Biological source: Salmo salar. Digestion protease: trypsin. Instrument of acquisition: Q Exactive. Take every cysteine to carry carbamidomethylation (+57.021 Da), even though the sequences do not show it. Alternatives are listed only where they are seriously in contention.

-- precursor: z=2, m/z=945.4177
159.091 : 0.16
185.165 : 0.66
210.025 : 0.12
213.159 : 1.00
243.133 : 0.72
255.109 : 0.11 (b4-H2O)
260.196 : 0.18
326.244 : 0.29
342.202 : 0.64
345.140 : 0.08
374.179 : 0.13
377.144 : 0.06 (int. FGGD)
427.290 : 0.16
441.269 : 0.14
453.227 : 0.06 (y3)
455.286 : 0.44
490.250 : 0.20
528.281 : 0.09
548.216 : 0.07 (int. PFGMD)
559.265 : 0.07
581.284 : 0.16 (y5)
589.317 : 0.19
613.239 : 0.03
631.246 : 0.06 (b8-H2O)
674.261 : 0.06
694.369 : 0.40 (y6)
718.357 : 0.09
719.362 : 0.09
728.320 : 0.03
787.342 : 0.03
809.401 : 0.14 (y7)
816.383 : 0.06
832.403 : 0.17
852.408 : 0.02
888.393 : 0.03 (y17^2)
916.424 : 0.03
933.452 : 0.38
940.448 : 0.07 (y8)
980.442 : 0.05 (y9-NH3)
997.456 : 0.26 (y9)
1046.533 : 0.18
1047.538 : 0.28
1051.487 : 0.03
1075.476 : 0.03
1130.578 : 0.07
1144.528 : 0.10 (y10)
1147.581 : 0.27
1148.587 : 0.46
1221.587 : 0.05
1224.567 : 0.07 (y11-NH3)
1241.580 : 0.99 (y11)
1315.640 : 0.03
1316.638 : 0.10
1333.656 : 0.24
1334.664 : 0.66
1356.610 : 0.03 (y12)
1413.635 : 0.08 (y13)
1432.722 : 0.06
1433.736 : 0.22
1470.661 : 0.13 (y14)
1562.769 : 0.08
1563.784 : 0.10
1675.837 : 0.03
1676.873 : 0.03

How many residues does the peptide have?
The peptide is 19 residues long.

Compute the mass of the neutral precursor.
Evaluating 2 × (m/z − 1.00728) gives 1888.821 Da.

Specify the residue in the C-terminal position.
R (arginine).

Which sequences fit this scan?
GGTGFGGDPFGMDLGAFMR
Estimated confidence: 0.99

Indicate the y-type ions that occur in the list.
y3, y5, y6, y7, y8, y9, y10, y11, y12, y13, y14 and y17.

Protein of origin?
Fibrinogen alpha chain isoform X1 (fga, A0A1S3SBW9), residues 443 to 461.